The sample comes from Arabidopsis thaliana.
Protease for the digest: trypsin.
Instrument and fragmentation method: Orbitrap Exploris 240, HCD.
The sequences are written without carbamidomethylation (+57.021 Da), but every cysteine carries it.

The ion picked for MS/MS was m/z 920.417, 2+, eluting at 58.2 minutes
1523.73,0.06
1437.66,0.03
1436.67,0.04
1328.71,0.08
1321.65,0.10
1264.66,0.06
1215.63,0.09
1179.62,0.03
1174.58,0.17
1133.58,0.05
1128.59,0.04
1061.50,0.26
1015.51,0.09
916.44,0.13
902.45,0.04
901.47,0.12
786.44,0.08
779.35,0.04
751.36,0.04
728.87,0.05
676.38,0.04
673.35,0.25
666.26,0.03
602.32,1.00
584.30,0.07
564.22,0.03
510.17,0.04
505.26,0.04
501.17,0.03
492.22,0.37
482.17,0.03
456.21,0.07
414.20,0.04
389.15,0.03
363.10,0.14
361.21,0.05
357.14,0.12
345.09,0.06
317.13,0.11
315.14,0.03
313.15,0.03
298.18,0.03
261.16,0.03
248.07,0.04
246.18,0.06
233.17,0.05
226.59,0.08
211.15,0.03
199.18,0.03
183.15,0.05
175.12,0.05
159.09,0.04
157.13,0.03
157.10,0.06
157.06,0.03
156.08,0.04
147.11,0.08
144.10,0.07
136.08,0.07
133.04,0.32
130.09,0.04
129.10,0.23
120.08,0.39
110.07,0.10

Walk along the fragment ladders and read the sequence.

Given a precursor m/z of 920.417 and a charge of 2+, the neutral mass equals 1838.819 Da.

Start at 19.018 (water plus a proton) and follow the y series from the C-terminus:
y1 147.11: +128.09 = K
y2 246.18: +99.07 = V
y3 361.21: +115.03 = D
y5 505.26: +144.05 = maybe G + S; order not shown
y6 602.32: +97.06 = P
y7 673.35: +71.03 = A
y8 786.44: +113.09 = L/I
y9 901.47: +115.03 = D
y10 1061.50: +160.03 = C(+57.02)
y11 1174.58: +113.08 = L/I
y12 1321.65: +147.07 = F
y13 1436.67: +115.02 = a gap consistent with D
What is left from the last y ion to MH+: 403.16 = unidentified residues

Beginning at a proton (1.007), read the b ions from the N-terminus:
b? 157.10: +156.09 = maybe R, or G + V; order not shown
b? 317.13: +160.03 = C(+57.02)
b? 666.26: +349.13 = maybe W + Y; order not shown
b? 779.35: +113.09 = L/I

Across the two ladders, b 317.13 to the complement of y 1436.67: 87.03 = S

These singly charged ions give only part of the sequence: <gap 156.09>CS<gap 115.02>FLCDLAP<gap 144.05>DVK. Read L as L or I.

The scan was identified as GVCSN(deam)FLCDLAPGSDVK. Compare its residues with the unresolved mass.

Gap 156.09 -> GV (156.090)
Gap 115.02 -> N(deam) (115.027)
Gap 144.05 -> GS (144.053)
Total: 1838.818 Da calculated, 1838.819 Da from the precursor.

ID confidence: 0.99
Peaks accounted for:
120.08 immonium F
129.10 a2
130.09 y1-NH3
133.04 immonium C(cam)
147.11 y1
157.10 b2
233.17 internal-FL-CO
246.18 y2
248.07 internal-CS
261.16 internal-FL
313.15 internal-APGS
317.13 b3
345.09 internal-CSN(deam)-H2O
357.14 internal-PGSD
361.21 y3
363.10 internal-CSN(deam)
389.15 internal-LCD
501.17 b5-H2O
505.26 y5
510.17 internal-CSN(deam)F
584.30 y6-H2O
602.32 y6
666.26 b6
673.35 y7
779.35 b7
786.44 y8
901.47 y9
1061.50 y10
1174.58 y11
1321.65 y12
1436.67 y13